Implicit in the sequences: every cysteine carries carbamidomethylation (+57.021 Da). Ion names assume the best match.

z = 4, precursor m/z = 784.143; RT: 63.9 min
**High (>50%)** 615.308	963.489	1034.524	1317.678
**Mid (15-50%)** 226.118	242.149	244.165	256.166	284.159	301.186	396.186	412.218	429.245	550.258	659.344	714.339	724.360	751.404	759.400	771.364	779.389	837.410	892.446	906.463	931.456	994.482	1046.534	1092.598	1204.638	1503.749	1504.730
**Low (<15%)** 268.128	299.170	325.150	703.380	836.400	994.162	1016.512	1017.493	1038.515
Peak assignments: nothing assigned
Match: not identified

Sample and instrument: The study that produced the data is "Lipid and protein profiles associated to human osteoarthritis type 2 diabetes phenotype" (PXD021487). The analysed material came from Homo sapiens. The sample: material: cartilage tissue; clinical group: osteoarthritis; extract: tryptic peptide digest. Protease used: trypsin. Acquisition details: instrument Q Exactive, fragmentation HCD.